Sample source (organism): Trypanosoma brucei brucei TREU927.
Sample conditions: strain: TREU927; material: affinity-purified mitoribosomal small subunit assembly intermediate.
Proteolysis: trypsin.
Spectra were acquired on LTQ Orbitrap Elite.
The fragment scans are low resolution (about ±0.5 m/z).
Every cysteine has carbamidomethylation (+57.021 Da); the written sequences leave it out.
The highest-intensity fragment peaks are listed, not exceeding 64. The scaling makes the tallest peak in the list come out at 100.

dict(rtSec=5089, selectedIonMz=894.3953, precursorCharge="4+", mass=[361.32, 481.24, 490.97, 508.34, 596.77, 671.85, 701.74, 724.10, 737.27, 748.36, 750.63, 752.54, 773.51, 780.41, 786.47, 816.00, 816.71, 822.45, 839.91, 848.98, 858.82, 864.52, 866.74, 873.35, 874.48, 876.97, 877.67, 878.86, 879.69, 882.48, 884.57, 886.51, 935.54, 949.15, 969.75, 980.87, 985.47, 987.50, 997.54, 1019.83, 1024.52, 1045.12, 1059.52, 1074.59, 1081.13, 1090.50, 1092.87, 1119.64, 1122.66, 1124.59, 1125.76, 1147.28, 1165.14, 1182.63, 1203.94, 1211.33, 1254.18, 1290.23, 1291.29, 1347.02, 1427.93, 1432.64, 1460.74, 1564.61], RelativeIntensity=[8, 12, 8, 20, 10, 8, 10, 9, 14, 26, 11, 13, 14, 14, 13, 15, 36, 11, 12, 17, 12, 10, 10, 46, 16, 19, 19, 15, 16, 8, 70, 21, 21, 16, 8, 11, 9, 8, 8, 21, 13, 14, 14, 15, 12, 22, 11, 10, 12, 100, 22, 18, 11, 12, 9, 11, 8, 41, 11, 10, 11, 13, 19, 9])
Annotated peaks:
361.32,y2
508.34,y3
737.27,y5
773.51,b14++
786.47,y12++
884.57,y6
997.54,y7
1124.59,b29+++
1432.64,b13
Sequence: LFAEHNNDSSDSDLHGTYMDITNIFNDFRW (prob. 0.90)
Precursor mass error: -0.3 ppm
Explained intensity: 24%
Precursor neutral mass: 3573.552 Da